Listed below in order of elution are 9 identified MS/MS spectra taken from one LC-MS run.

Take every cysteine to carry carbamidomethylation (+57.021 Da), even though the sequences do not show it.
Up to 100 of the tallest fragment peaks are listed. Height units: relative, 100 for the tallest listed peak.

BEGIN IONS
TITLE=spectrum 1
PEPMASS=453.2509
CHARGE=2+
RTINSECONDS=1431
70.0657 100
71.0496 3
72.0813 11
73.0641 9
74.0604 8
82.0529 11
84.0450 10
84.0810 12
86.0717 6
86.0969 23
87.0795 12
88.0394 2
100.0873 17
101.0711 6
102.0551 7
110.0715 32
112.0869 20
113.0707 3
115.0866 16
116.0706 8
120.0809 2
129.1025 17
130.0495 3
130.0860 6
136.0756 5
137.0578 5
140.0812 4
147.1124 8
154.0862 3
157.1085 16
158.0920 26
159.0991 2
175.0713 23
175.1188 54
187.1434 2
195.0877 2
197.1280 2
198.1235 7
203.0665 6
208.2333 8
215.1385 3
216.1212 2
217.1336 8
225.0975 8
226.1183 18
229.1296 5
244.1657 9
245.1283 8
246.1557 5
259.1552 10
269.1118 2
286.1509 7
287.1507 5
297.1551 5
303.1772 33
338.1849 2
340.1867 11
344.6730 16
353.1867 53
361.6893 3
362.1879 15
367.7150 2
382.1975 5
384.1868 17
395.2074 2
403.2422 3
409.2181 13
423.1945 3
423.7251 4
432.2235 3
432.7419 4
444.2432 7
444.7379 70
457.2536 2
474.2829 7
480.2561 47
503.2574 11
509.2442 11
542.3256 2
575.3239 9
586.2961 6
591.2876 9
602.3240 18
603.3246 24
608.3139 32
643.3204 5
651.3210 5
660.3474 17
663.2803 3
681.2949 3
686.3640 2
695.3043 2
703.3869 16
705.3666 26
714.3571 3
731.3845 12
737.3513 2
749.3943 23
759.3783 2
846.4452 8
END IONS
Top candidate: RFVAEGAR
Assignment confidence: 99%
Fragment annotation: 175.1188 y1, 246.1557 y2, 303.1772 y3, 432.2235 y4, 503.2574 y5, 602.3240 y6, 749.3943 y7, 403.2422 b3, 474.2829 b4, 603.3246 b5, 660.3474 b6, 731.3845 b7, 157.1085 y1-18, 158.0920 y1-17, 229.1296 y2-17, 286.1509 y3-17, 287.1507 b2-17, 457.2536 b4-17, 586.2961 b5-17, 643.3204 b6-17, 714.3571 b7-17, 703.3869 a7, 444.2432 p-18^2, 444.7379 p-17^2, 72.0813 immonium V, 84.0450 immonium E-18, 102.0551 immonium E, 112.0869 immonium R-17, 120.0809 immonium F

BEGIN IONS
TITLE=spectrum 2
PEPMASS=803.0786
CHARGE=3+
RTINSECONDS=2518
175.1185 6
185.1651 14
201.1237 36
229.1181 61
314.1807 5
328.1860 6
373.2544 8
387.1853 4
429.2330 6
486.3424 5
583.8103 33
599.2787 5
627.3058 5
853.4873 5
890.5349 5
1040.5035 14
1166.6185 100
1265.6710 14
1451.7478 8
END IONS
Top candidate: VEVTDAGAGGVADVPTDETHLVVR
Assignment confidence: 90%
Fragment annotation: 175.1185 y1, 373.2544 y3, 486.3424 y4, 853.4873 y7, 1166.6185 y10, 583.8103 y10^2, 1265.6710 y11, 1451.7478 y13, 229.1181 b2, 328.1860 b3, 429.2330 b4, 201.1237 a2, 387.1853 int. VTDA

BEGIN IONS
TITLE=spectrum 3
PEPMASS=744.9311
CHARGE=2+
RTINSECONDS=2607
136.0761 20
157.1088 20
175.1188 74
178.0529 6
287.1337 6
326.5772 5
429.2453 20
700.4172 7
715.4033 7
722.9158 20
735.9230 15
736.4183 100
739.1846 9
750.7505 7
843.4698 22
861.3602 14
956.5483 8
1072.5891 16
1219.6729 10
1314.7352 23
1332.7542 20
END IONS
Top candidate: RIFPSVVTITAER
Assignment confidence: 90%
Fragment annotation: 175.1188 y1, 1072.5891 y10, 1219.6729 y11, 1332.7542 y12, 700.4172 b6, 1314.7352 b12, 157.1088 y1-18, 287.1337 y2-17, 735.9230 p-18^2, 736.4183 p-17^2

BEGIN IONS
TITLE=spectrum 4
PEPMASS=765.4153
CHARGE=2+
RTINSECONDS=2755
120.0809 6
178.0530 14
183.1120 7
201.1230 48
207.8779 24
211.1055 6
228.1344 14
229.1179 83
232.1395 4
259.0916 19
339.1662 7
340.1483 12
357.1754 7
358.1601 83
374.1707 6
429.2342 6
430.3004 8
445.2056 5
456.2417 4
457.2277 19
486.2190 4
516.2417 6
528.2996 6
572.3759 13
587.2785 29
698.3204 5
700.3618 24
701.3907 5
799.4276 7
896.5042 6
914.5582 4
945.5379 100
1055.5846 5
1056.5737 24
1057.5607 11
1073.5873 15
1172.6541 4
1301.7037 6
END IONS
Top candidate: VEEVQPFEAAALVK
Assignment confidence: 90%
Fragment annotation: 430.3004 y4, 572.3759 y6, 945.5379 y9, 1073.5873 y10, 1172.6541 y11, 1301.7037 y12, 229.1179 b2, 358.1601 b3, 457.2277 b4, 1055.5846 y10-18, 1056.5737 y10-17, 528.2996 y10-18^2, 211.1055 b2-18, 340.1483 b3-18, 201.1230 a2, 429.2342 a4, 228.1344 int. VQ, 259.0916 int. EE, 339.1662 int. EVQ-18, 357.1754 int. EVQ, 374.1707 int. PFE, 445.2056 int. PFEA, 486.2190 int. EEVQ, 516.2417 int. PFEAA, 587.2785 int. PFEAAA, 120.0809 immonium F

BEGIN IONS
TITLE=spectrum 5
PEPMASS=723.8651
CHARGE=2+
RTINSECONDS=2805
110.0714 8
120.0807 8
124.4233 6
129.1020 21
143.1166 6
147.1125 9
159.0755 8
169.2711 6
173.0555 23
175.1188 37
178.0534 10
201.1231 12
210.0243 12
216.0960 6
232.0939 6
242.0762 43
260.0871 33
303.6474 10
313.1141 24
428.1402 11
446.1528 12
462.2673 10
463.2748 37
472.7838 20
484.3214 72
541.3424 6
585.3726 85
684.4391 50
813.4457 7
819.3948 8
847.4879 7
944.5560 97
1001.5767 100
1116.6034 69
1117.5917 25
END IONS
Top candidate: DGSADGPYVTPLVR
Assignment confidence: 99%
Fragment annotation: 175.1188 y1, 484.3214 y4, 585.3726 y5, 684.4391 y6, 944.5560 y8, 472.7838 y8^2, 1001.5767 y9, 1116.6034 y10, 173.0555 b2, 260.0871 b3, 446.1528 b5, 242.0762 b3-18, 313.1141 b4-18, 428.1402 b5-18, 232.0939 a3, 159.0755 int. SA, 201.1231 int. VT, 216.0960 int. GSA

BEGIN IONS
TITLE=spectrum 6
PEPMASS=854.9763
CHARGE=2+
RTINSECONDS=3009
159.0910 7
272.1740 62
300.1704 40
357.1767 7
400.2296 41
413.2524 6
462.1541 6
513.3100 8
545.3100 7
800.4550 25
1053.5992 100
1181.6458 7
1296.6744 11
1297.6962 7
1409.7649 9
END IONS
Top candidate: WIIDQPGVSTVIPGAR
Assignment confidence: 90%
Fragment annotation: 400.2296 y4, 513.3100 y5, 800.4550 y8, 1053.5992 y11, 1181.6458 y12, 1296.6744 y13, 1409.7649 y14, 300.1704 b2, 413.2524 b3, 272.1740 a2, 357.1767 int. IDQ, 159.0910 immonium W

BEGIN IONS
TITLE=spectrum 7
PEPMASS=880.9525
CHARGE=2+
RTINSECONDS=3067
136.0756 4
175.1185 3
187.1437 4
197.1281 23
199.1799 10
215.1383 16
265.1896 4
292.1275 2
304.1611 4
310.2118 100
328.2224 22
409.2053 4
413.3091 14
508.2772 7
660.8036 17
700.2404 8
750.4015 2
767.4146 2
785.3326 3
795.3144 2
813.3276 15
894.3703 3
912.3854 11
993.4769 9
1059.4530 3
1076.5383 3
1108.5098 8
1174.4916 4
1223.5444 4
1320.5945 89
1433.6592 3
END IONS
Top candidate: ITLIPDDGGEEIVFDK
Assignment confidence: 99%
Fragment annotation: 409.2053 y3, 508.2772 y4, 750.4015 y6, 993.4769 y9, 1108.5098 y10, 1223.5444 y11, 1320.5945 y12, 660.8036 y12^2, 1433.6592 y13, 215.1383 b2, 328.2224 b3, 197.1281 b2-18, 310.2118 b3-18, 187.1437 a2

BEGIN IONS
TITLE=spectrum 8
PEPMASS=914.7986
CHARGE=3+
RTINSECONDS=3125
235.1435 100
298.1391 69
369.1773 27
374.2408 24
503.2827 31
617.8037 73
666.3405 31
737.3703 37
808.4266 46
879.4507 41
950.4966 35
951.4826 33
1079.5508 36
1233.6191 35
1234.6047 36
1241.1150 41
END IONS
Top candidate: YVPAVTLLHDAEADPAEAAAAYEVAGK
Assignment confidence: 90%
Fragment annotation: 374.2408 y4, 503.2827 y5, 666.3405 y6, 737.3703 y7, 808.4266 y8, 879.4507 y9, 950.4966 y10, 1079.5508 y11, 1234.6047 b24^2, 235.1435 a2, 298.1391 int. PAE, 369.1773 int. PAEA

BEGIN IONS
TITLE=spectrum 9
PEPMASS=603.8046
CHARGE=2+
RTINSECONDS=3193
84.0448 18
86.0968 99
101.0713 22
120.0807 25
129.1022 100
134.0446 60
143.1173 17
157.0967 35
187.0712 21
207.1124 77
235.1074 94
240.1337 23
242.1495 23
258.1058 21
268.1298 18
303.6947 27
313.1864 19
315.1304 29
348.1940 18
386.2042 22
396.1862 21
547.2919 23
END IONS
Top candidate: SFLQALGAEGVD
Assignment confidence: 90%
Fragment annotation: 134.0446 y1, 235.1074 b2, 348.1940 b3, 547.2919 b5, 207.1124 a2, 129.1022 int. GV-28, 157.0967 int. GV, 187.0712 int. EG, 242.1495 int. LQ, 313.1864 int. LQA, 315.1304 int. GAEG, 84.0448 immonium E-18, 86.0968 immonium L/I, 101.0713 immonium Q, 120.0807 immonium F

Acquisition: Organism: Amycolatopsis mediterranei S699. Proteome profiling compares wild type Amycolatopsis mediterranei S699 with the mutant DCO#34, which produces 24-desmethylrifamycin B, at 42 h and 96 h of growth to study how rifamycin and its analog are made. A strain that does not produce the analog serves as negative control. Recorded for this sample: material: cells. Proteolysis was carried out with trypsin. The mass spectrometer used for acquisition was Q Exactive.